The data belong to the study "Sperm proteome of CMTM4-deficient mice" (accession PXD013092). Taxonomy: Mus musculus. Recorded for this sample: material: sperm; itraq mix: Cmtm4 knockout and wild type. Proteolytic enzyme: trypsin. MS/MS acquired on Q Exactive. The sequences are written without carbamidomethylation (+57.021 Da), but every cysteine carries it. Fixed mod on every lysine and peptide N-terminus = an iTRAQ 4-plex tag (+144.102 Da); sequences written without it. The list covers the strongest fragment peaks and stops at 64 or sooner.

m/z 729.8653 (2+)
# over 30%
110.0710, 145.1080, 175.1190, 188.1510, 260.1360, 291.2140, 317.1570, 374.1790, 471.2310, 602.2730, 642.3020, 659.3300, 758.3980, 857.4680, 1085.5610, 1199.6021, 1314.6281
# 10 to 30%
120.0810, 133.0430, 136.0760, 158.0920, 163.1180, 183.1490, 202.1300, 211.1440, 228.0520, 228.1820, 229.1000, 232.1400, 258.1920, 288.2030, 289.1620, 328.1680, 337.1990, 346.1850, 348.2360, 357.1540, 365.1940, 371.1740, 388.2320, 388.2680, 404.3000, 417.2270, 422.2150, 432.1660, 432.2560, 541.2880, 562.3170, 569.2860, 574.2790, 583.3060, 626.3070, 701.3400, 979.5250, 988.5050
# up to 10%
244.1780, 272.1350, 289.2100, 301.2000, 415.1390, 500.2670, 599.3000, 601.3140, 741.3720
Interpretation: DNPMVVPLCNR
Est. probability: 99%
Competing matches: none
Modifications: only the fixed ones | Chemical formula: C58[13C]3H103N18[15N]O18S2 | Share of listed intensity explained: 60% | Backbone bonds with an ion: 8 of 10 | Protein match: Valine--tRNA ligase (Vars1, Q9Z1Q9) | Residues: 654-664 | Precursor neutral mass: 1457.716 Da | Order not shown by the fragments: P7-C9
Peak annotations:
ion	m/z
y9	1085.5610
y5	659.3300
y1	175.1190
b1	260.1360
cleaved tag	145.1080
y6	758.3980
b4	602.2730
b2	374.1790
y5-NH3	642.3020
b3	471.2310
y7	857.4680
y10	1199.6021
b5	701.3400
y8	988.5050
internal-PMV	328.1680
y3-NH3	432.1660
internal-PLC	371.1740
internal-PM	229.1000
a1	232.1400
a4	574.2790
internal-PL-CO	183.1490
y1-NH3	158.0920
a2	346.1850
internal-PL	211.1440
imm. C(cam)	133.0430
b2-NH3	357.1540
y2	289.1620
y2-NH3	272.1350
y6-NH3	741.3720